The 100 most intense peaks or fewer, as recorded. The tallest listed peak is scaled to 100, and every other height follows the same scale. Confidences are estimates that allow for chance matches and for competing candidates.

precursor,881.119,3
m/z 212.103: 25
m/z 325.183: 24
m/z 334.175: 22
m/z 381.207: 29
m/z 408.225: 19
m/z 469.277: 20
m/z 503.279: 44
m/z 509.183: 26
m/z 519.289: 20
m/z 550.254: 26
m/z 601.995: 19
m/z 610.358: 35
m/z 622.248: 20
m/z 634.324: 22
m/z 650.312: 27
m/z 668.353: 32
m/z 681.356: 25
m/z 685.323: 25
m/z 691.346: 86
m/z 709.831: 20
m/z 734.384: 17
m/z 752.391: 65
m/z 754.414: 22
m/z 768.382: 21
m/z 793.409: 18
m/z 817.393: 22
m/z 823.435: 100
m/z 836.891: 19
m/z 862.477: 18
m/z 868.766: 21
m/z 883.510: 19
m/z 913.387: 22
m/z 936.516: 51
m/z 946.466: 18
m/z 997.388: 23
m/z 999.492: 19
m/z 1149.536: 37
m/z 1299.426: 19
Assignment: (+26.02)-ANLQDLAALTGGEVITDELGMNLEK (speculative)
Precursor neutral mass: 2640.335 Da
Annotated peaks: 212.103 b2+; 325.183 b3+; 503.279 y4+; 550.254 b5-H2O+; 634.324 y5+; 681.356 b6+; 691.346 y6+; 734.384 b7-H2O+; 752.391 b7+; 823.435 b8+; 936.516 b9+; 1149.536 y10+

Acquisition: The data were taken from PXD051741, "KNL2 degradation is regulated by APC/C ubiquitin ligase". The specimen is from Arabidopsis thaliana. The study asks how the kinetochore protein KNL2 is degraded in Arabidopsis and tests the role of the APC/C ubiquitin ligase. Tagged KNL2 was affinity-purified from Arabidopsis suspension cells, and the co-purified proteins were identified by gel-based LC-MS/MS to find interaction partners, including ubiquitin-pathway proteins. Experimental condition: extract: IgG bead affinity purification, in-gel tryptic digest. The enzyme used for digestion was trypsin. Mass spectrometer: maXis.